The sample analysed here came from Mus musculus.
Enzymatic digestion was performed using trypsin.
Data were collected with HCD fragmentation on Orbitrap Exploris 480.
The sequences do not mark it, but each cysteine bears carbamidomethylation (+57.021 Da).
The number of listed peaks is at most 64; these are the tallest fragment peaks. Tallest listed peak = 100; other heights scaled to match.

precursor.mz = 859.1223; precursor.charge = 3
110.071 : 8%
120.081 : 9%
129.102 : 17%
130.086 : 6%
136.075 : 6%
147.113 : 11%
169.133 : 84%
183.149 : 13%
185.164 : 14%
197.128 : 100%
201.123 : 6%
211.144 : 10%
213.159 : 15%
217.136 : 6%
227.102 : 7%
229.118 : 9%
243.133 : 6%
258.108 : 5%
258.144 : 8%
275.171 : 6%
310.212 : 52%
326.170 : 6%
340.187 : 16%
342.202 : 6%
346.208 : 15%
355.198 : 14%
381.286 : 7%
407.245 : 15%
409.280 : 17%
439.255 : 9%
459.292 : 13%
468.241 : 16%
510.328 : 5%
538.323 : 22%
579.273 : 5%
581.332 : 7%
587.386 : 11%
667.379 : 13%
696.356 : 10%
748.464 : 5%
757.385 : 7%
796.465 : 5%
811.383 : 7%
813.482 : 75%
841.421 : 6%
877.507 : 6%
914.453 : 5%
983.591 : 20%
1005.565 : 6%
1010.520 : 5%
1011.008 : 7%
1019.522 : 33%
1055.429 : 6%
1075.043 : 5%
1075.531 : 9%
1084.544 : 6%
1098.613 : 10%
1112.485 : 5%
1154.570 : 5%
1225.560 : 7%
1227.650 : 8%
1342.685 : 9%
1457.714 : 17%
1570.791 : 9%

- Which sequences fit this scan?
  PVIVEPLEQLDDEDGLPEKLAQK (secure)

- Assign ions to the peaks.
  147.113 = y1, 275.171 = y2, 346.208 = y3, 459.292 = y4, 587.386 = y5, 813.482 = y7, 407.245 = y7 2+, 983.591 = y9, 1098.613 = y10, 1227.650 = y11, 1342.685 = y12, 1457.714 = y13, 1570.791 = y14, 914.453 = y16 2+, 1019.522 = y18 2+, 197.128 = b2, 310.212 = b3, 409.280 = b4, 538.323 = b5, 748.464 = b7, 877.507 = b8, 1005.565 = b9, 129.102 = y1-H2O, 130.086 = y1-NH3, 258.144 = y2-NH3, 841.421 = y15-NH3 2+, 1010.520 = y18-H2O 2+, 1011.008 = y18-NH3 2+, 1075.043 = y19-H2O 2+, 1075.531 = y19-NH3 2+, 169.133 = a2, 381.286 = a4, 510.328 = a5, 183.149 = internal PL-CO, 185.164 = internal VI-CO, 201.123 = internal VE-CO, 211.144 = internal PL, 213.159 = internal VI, 227.102 = internal EP, 229.118 = internal VE, 243.133 = internal LE, 258.108 = internal EQ, 326.170 = internal VEP, 340.187 = internal EPL, 342.202 = internal IVE, 355.198 = internal PEK, 439.255 = internal IVEP, 581.332 = internal PLEQL, 667.379 = internal PEKLAQ, 696.356 = internal PLEQLD